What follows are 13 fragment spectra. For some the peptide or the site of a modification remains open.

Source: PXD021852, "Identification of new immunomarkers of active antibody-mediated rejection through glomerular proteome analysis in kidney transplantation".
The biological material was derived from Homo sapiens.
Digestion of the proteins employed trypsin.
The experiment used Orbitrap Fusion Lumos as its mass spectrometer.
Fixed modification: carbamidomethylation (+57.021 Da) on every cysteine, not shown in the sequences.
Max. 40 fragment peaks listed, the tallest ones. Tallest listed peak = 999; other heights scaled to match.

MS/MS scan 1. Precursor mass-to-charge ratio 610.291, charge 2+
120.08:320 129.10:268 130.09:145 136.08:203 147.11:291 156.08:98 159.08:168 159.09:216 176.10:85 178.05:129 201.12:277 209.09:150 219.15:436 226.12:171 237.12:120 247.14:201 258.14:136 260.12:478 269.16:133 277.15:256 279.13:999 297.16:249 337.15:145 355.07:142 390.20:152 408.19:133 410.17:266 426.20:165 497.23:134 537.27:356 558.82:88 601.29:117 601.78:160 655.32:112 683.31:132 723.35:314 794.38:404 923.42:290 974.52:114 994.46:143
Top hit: KD[-18.0106]AEAWFNEK (80%)
Annotation:
120.08 320 immonium F
129.10 268 y1-H2O
130.09 145 y1-NH3
136.08 203 none
147.11 291 y1
156.08 98 none
159.08 168 none
159.09 216 immonium W
176.10 85 none
178.05 129 none
201.12 277 none
209.09 150 b2-NH3
219.15 436 none
226.12 171 b2
237.12 120 none
247.14 201 none
258.14 136 y2-H2O
260.12 478 none
269.16 133 a3
277.15 256 none
279.13 999 none
297.16 249 b3
337.15 145 none
355.07 142 none
390.20 152 y3
408.19 133 b4-H2O
410.17 266 none
426.20 165 b4
497.23 134 b5
537.27 356 y4
558.82 88 none
601.29 117 parent-H2O^2
601.78 160 parent-NH3^2
655.32 112 a6
683.31 132 b6
723.35 314 y5
794.38 404 y6
923.42 290 y7
974.52 114 none
994.46 143 y8

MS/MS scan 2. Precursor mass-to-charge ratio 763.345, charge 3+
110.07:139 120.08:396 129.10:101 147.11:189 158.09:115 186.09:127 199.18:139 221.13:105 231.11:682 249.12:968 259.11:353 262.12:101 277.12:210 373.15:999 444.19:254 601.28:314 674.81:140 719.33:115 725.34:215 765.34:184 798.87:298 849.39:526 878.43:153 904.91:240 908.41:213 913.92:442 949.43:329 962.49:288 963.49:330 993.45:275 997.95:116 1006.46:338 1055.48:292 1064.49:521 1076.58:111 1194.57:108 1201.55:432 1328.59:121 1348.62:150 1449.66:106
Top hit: EFNAETFTFHADICTLS[+27.9949]EK (55%); EFNAETFTFHADICT[+27.9949]LSEK (30%)
Annotation, assuming the first:
110.07 139 immonium H
120.08 396 immonium F
129.10 101 y1-H2O
147.11 189 y1
158.09 115 internal-NA-CO
186.09 127 internal-NA
199.18 139 none
221.13 105 none
231.11 682 none
249.12 968 a2
259.11 353 b2-H2O
262.12 101 internal-FN
277.12 210 b2
373.15 999 b3-H2O
444.19 254 b4-H2O
601.28 314 y10^2
674.81 140 y11^2
719.33 115 none
725.34 215 y12^2
765.34 184 y6
798.87 298 y13^2
849.39 526 y14^2
878.43 153 y7
904.91 240 y15-H2O^2
908.41 213 none
913.92 442 y15^2
949.43 329 none
962.49 288 none
963.49 330 none
993.45 275 y8
997.95 116 none
1006.46 338 y17^2
1055.48 292 none
1064.49 521 y9
1076.58 111 none
1194.57 108 none
1201.55 432 y10
1328.59 121 none
1348.62 150 y11
1449.66 106 y12

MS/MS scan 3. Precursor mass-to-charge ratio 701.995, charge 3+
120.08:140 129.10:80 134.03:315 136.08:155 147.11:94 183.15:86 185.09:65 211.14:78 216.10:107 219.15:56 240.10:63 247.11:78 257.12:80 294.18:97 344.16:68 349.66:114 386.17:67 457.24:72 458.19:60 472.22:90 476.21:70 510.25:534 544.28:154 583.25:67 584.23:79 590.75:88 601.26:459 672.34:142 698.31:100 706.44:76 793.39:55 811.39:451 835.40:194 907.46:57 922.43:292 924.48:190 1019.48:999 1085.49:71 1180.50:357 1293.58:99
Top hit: not identified

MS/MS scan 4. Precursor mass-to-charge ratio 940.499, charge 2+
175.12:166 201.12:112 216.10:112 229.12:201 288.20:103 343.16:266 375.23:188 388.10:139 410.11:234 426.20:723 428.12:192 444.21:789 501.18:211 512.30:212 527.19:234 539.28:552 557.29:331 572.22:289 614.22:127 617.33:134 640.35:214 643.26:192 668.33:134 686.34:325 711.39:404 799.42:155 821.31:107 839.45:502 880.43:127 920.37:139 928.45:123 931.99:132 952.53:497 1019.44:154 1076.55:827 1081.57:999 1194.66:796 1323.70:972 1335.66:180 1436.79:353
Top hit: [+27.9949]-TVNTLEIELQAQHSLR (80%); T[+27.9949]VNTLEIELQAQHSLR (10%)
Annotation, assuming the first:
175.12 166 y1
201.12 112 a2
216.10 112 internal-NT
229.12 201 b2
288.20 103 y2
343.16 266 b3
375.23 188 y3
388.10 139 none
410.11 234 none
426.20 723 b4-H2O
428.12 192 none
444.21 789 b4
501.18 211 none
512.30 212 y4
527.19 234 none
539.28 552 b5-H2O
557.29 331 b5
572.22 289 none
614.22 127 none
617.33 134 none
640.35 214 y5
643.26 192 none
668.33 134 b6-H2O
686.34 325 b6
711.39 404 y6
799.42 155 b7
821.31 107 none
839.45 502 y7
880.43 127 none
920.37 139 none
928.45 123 none
931.99 132 none
952.53 497 y8
1019.44 154 none
1076.55 827 none
1081.57 999 y9
1194.66 796 y10
1323.70 972 y11
1335.66 180 none
1436.79 353 y12

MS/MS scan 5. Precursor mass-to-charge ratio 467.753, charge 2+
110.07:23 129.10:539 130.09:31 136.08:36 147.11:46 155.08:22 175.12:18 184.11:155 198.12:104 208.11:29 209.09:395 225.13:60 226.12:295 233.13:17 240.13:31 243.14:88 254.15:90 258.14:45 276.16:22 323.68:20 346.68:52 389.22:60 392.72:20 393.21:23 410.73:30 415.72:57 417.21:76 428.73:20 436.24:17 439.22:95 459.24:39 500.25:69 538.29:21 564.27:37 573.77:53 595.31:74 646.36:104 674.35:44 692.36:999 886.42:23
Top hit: NKPGVYT[+27.9949]K (90%)
Annotation:
110.07 23 none
129.10 539 y1-H2O
130.09 31 y1-NH3
136.08 36 immonium Y
147.11 46 y1
155.08 22 internal-PG
175.12 18 none
184.11 155 none
198.12 104 none
208.11 29 none
209.09 395 none
225.13 60 b2-H2O
226.12 295 b2-NH3
233.13 17 none
240.13 31 b5-NH3^2
243.14 88 b2
254.15 90 internal-PGV
258.14 45 y2-H2O
276.16 22 y2
323.68 20 none
346.68 52 y6^2
389.22 60 none
392.72 20 none
393.21 23 none
410.73 30 y7^2
415.72 57 none
417.21 76 internal-PGVY
428.73 20 none
436.24 17 none
439.22 95 y3
459.24 39 parent-NH3^2
500.25 69 none
538.29 21 y4
564.27 37 none
573.77 53 none
595.31 74 y5
646.36 104 none
674.35 44 y6-H2O
692.36 999 y6
886.42 23 none

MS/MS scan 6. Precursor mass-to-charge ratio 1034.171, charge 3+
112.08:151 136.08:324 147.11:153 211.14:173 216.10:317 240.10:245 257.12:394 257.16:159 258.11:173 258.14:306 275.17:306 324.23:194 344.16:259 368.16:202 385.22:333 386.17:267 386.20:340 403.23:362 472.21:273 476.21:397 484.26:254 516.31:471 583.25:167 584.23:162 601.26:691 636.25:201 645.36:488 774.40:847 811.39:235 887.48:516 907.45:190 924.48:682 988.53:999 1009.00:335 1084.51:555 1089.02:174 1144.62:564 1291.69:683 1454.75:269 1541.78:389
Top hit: SQQQEPLLCPSYQSYFK[+27.9949]TIEELQQK (90%)
Annotation:
112.08 151 none
136.08 324 immonium Y
147.11 153 y1
211.14 173 internal-PL
216.10 317 b2
240.10 245 internal-QE-H2O
257.12 394 internal-QQ
257.16 159 y2-H2O
258.11 173 internal-QE
258.14 306 y2-NH3
275.17 306 y2
324.23 194 internal-PLL
344.16 259 b3
368.16 202 internal-QQE-H2O
385.22 333 y3-H2O
386.17 267 internal-QQE
386.20 340 y3-NH3
403.23 362 y3
472.21 273 b4
476.21 397 internal-PSYQ
484.26 254 internal-PLLC
516.31 471 y4
583.25 167 b5-H2O
584.23 162 b5-NH3
601.26 691 b5
636.25 201 none
645.36 488 y5
774.40 847 y6
811.39 235 b7
887.48 516 y7
907.45 190 b8-NH3
924.48 682 b8
988.53 999 y8
1009.00 335 y16^2
1084.51 555 b9
1089.02 174 y17^2
1144.62 564 y9
1291.69 683 y10
1454.75 269 y11
1541.78 389 y12

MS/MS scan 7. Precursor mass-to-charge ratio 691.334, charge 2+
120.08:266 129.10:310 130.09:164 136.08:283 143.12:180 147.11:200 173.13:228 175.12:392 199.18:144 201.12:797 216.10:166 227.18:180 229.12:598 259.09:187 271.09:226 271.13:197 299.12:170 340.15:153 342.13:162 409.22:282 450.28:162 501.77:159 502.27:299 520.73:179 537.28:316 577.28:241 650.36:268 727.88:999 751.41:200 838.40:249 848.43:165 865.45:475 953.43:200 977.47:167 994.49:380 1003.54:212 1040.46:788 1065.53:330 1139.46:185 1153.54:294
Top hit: DIISDTS[+27.9949]GDFRK (55%); DIISDT[+27.9949]SGDFRK (30%)
Annotation, assuming the first:
120.08 266 immonium F
129.10 310 y1-H2O
130.09 164 y1-NH3
136.08 283 none
143.12 180 none
147.11 200 y1
173.13 228 none
175.12 392 none
199.18 144 none
201.12 797 a2
216.10 166 none
227.18 180 none
229.12 598 b2
259.09 187 none
271.09 226 none
271.13 197 none
299.12 170 none
340.15 153 none
342.13 162 none
409.22 282 none
450.28 162 y3
501.77 159 none
502.27 299 none
520.73 179 y9^2
537.28 316 none
577.28 241 y10^2
650.36 268 none
727.88 999 none
751.41 200 none
838.40 249 y7
848.43 165 none
865.45 475 none
953.43 200 y8
977.47 167 none
994.49 380 none
1003.54 212 none
1040.46 788 y9
1065.53 330 none
1139.46 185 none
1153.54 294 y10

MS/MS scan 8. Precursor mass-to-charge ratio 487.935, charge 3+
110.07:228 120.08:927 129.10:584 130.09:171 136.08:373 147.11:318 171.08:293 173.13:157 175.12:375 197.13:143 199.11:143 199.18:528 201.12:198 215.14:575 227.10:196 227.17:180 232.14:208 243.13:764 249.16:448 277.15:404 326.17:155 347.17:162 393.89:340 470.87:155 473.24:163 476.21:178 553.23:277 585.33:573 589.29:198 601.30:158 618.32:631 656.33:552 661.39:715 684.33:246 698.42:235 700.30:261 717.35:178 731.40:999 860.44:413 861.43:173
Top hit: PEVFQTVSEGLKK (99%)
Annotation:
110.07 228 none
120.08 927 immonium F
129.10 584 y1-H2O
130.09 171 y1-NH3
136.08 373 none
147.11 318 y1
171.08 293 none
173.13 157 none
175.12 375 none
197.13 143 none
199.11 143 a2
199.18 528 none
201.12 198 none
215.14 575 none
227.10 196 b2
227.17 180 none
232.14 208 none
243.13 764 none
249.16 448 none
277.15 404 none
326.17 155 b3
347.17 162 none
393.89 340 none
470.87 155 none
473.24 163 b4
476.21 178 none
553.23 277 none
585.33 573 none
589.29 198 none
601.30 158 b5
618.32 631 none
656.33 552 none
661.39 715 y6
684.33 246 b6-H2O
698.42 235 none
700.30 261 none
717.35 178 none
731.40 999 parent^2
860.44 413 none
861.43 173 none

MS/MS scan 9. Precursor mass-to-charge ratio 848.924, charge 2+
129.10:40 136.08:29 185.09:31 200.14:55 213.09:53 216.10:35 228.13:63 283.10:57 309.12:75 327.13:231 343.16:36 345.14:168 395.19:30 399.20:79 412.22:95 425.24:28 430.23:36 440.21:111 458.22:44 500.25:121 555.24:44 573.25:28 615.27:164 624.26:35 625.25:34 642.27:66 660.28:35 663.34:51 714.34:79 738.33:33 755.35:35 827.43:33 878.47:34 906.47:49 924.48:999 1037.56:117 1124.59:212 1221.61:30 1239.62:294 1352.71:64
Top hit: ETNLDSLPLVDTHS[+27.9949]K (85%)
Annotation:
129.10 40 y1-H2O
136.08 29 none
185.09 31 none
200.14 55 internal-NL-CO
213.09 53 b2-H2O
216.10 35 internal-TN
228.13 63 internal-NL
283.10 57 none
309.12 75 none
327.13 231 b3-H2O
343.16 36 internal-NLD
345.14 168 b3
395.19 30 none
399.20 79 y3
412.22 95 none
425.24 28 internal-PLVD
430.23 36 a4
440.21 111 b4-H2O
458.22 44 b4
500.25 121 y4
555.24 44 b5-H2O
573.25 28 b5
615.27 164 y5
624.26 35 none
625.25 34 none
642.27 66 b6-H2O
660.28 35 b6
663.34 51 internal-PLVDTH
714.34 79 y6
738.33 33 none
755.35 35 b7-H2O
827.43 33 y7
878.47 34 none
906.47 49 y8-H2O
924.48 999 y8
1037.56 117 y9
1124.59 212 y10
1221.61 30 y11-H2O
1239.62 294 y11
1352.71 64 y12

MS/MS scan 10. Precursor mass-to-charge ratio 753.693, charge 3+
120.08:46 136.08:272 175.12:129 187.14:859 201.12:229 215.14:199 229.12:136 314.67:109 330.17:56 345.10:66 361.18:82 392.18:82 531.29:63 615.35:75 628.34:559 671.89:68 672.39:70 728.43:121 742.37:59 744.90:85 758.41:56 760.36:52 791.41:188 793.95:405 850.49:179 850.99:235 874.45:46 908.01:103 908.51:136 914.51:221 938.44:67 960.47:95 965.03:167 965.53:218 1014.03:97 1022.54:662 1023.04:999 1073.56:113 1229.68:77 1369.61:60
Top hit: DLYANTVLS[+27.9949]GGTTM[+15.9949]YPGIADR (15%); DLYANTVLSGGTT[+27.9949]M[+15.9949]YPGIADR (10%); DLYANTVLSGGT[+27.9949]TM[+15.9949]YPGIADR (10%)
Annotation, assuming the first:
120.08 46 none
136.08 272 immonium Y
175.12 129 y1
187.14 859 none
201.12 229 a2
215.14 199 none
229.12 136 b2
314.67 109 y6^2
330.17 56 none
345.10 66 none
361.18 82 y3
392.18 82 b3
531.29 63 y5
615.35 75 none
628.34 559 y6
671.89 68 none
672.39 70 none
728.43 121 none
742.37 59 none
744.90 85 none
758.41 56 none
760.36 52 b7-NH3
791.41 188 y7
793.95 405 none
850.49 179 none
850.99 235 none
874.45 46 y8-CH4SO
908.01 103 none
908.51 136 none
914.51 221 none
938.44 67 y8
960.47 95 none
965.03 167 none
965.53 218 none
1014.03 97 none
1022.54 662 none
1023.04 999 none
1073.56 113 none
1229.68 77 none
1369.61 60 y13

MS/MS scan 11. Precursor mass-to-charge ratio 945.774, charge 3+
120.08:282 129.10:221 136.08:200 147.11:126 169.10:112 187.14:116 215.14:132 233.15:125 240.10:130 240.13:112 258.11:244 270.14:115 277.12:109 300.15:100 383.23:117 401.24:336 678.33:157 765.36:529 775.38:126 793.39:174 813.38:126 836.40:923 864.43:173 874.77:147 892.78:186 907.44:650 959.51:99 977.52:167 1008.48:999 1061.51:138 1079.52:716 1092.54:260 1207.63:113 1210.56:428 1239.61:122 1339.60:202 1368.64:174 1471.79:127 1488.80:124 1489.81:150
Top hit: EKLCYVALDFEQEMATAASSS[+27.9949]SLEK (30%); EKLCYVALDFEQEMATAASSSS[+27.9949]LEK (30%); EKLCYVALDFEQEMATAASS[+27.9949]SSLEK (30%)
Annotation, assuming the first:
120.08 282 immonium F
129.10 221 y1-H2O
136.08 200 immonium Y
147.11 126 y1
169.10 112 none
187.14 116 none
215.14 132 none
233.15 125 none
240.10 130 internal-EQ-H2O
240.13 112 b2-H2O
258.11 244 internal-EQ
270.14 115 none
277.12 109 internal-FE
300.15 100 internal-ALD
383.23 117 none
401.24 336 none
678.33 157 y6
765.36 529 y7
775.38 126 b6-H2O
793.39 174 b6
813.38 126 b13^2
836.40 923 y8
864.43 173 b7
874.77 147 none
892.78 186 none
907.44 650 y9
959.51 99 b8-H2O
977.52 167 b8
1008.48 999 y10
1061.51 138 y11-H2O
1079.52 716 y11
1092.54 260 b9
1207.63 113 none
1210.56 428 y12
1239.61 122 b10
1339.60 202 y13
1368.64 174 b11
1471.79 127 none
1488.80 124 none
1489.81 150 none

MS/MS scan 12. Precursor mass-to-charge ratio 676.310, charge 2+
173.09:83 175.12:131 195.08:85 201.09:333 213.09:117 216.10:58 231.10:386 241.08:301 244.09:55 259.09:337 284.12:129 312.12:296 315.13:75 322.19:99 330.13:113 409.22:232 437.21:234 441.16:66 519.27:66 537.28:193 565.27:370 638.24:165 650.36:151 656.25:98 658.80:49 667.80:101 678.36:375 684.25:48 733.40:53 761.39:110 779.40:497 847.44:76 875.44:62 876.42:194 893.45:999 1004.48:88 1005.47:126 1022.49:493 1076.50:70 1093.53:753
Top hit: EEAENT[+27.9949]LQSFR (65%); EEAENTLQS[+27.9949]FR (20%)
Annotation, assuming the first:
173.09 83 internal-EA-CO
175.12 131 y1
195.08 85 none
201.09 333 internal-EA
213.09 117 none
216.10 58 internal-QS
231.10 386 a2
241.08 301 b2-H2O
244.09 55 internal-EN
259.09 337 b2
284.12 129 none
312.12 296 b3-H2O
315.13 75 internal-AEN
322.19 99 y2
330.13 113 b3
409.22 232 y3
437.21 234 none
441.16 66 b4-H2O
519.27 66 y4-H2O
537.28 193 y4
565.27 370 none
638.24 165 none
650.36 151 y5
656.25 98 none
658.80 49 none
667.80 101 none
678.36 375 none
684.25 48 b6-H2O
733.40 53 none
761.39 110 y6-H2O
779.40 497 y6
847.44 76 none
875.44 62 y7-H2O
876.42 194 y7-NH3
893.45 999 y7
1004.48 88 y8-H2O
1005.47 126 y8-NH3
1022.49 493 y8
1076.50 70 y9-NH3
1093.53 753 y9

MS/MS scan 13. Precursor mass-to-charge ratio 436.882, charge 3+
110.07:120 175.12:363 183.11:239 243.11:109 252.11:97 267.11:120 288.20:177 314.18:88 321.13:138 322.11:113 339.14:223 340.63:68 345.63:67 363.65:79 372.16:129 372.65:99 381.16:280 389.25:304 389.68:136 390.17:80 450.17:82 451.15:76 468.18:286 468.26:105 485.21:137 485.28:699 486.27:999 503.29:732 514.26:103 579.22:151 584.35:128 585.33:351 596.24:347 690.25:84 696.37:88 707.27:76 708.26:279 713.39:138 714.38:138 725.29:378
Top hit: unknown